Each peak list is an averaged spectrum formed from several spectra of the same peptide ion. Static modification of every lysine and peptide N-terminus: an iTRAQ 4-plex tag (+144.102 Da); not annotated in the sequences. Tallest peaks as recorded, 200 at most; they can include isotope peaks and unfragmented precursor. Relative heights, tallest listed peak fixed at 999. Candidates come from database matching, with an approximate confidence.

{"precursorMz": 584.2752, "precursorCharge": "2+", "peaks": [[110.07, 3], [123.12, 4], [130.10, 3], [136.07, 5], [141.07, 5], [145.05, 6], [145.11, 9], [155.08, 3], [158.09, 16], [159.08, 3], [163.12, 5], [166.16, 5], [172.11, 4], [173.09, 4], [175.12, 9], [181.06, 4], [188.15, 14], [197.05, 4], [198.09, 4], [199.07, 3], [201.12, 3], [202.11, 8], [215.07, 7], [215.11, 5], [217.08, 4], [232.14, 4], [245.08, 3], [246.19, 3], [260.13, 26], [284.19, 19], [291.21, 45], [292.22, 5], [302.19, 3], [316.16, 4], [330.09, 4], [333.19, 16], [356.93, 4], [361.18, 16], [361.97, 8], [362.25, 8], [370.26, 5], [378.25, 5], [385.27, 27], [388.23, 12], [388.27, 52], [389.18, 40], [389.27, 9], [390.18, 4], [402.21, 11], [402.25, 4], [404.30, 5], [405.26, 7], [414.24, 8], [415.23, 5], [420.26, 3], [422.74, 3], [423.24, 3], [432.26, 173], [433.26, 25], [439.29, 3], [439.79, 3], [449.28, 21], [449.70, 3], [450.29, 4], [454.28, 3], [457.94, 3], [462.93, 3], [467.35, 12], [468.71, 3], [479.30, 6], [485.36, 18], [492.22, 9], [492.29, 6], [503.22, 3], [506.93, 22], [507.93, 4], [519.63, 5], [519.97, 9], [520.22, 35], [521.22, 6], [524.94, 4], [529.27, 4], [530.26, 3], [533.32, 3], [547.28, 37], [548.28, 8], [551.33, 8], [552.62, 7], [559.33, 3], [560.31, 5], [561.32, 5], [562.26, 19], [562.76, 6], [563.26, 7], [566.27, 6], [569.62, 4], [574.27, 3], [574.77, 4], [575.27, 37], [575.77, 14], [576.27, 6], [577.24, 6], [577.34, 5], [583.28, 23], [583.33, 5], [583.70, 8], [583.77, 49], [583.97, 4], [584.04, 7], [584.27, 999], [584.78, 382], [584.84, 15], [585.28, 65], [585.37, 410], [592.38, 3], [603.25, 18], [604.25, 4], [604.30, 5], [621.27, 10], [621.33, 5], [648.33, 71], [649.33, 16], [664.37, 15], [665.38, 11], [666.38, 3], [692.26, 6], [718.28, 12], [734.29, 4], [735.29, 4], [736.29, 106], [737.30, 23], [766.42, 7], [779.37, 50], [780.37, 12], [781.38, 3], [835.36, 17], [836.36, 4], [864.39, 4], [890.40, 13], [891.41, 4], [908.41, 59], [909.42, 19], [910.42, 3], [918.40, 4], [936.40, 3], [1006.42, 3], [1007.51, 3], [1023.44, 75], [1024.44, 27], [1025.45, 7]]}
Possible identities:
1. DEMTDVTGR [confident]
Modifications: only the fixed ones
Molecular formula: C43[13C]3H78N13[15N]O19S
Calculated monoisotopic mass: 1166.5359 Da
Intensity explained: 66%
Matched peaks: 141.07 int TG-H2O, 145.11 cleaved tag, 158.09 y1-NH3, 159.08 int TG, 175.12 y1, 199.07 int TD-H2O, 201.12 int VT, 215.11 y2-NH3, 217.08 int TD, 232.14 y2, 260.13 b1, 316.16 y3-NH3, 333.19 y3, 361.18 a2, 389.18 b2, 390.18 b2 M+1, 414.24 y4-H2O, 415.23 y4-NH3, 432.26 y4, 433.26 y4 M+1, 492.22 a3, 520.22 b3, 521.22 b3 M+1, 529.27 y5-H2O, 530.26 y5-NH3, 547.28 y5, 548.28 y5 M+1, 575.27 parent-H2O^2, 575.77 parent-H2O^2 M+1, 576.27 parent-H2O^2 M+2, 584.27 parent^2, 584.78 parent^2 M+1, 585.28 parent^2 M+2, 603.25 b4-H2O, 604.25 b4-H2O M+1, 621.27 b4, 648.33 y6, 649.33 y6 M+1, 718.28 b5-H2O, 736.29 b5, 737.30 b5 M+1, 779.37 y7, 780.37 y7 M+1, 781.38 y7 M+2, 835.36 b6, 836.36 b6 M+1, 890.40 y8-H2O, 891.41 y8-H2O M+1, 908.41 y8, 909.42 y8 M+1, 910.42 y8 M+2, 918.40 b7-H2O, 936.40 b7

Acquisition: Sample from Plasmodium falciparum. The technique used to fragment the peptides was HCD.